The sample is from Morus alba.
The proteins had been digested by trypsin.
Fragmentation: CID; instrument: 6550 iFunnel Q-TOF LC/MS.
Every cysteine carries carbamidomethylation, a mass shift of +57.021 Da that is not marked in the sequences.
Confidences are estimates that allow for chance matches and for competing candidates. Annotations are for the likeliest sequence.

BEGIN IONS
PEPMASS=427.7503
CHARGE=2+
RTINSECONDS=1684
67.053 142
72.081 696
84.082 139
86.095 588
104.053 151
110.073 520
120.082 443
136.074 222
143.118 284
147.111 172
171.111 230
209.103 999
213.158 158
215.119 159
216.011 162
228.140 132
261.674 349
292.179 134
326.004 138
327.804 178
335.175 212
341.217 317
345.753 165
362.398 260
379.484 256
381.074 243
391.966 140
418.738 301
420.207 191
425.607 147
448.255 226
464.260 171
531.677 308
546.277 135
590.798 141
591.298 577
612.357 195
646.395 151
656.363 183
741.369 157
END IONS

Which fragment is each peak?
m/z 147.111: y1
m/z 448.255: y4
m/z 646.395: y6
m/z 209.103: b2
m/z 464.260: b5
m/z 418.738: p-H2O(2+)
m/z 72.081: imm V
m/z 84.082: imm K-NH3
m/z 86.095: imm L/I
m/z 104.053: imm M
m/z 110.073: imm H

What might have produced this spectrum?
HAVVGLMK
How sure: high

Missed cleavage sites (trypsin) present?
Missed sites: 0.

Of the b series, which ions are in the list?
b2 and b5.

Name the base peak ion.
The peak at m/z 209.103 is b2: the first 2 residues (HA), charge 1+.

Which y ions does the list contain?
y1, y4 and y6.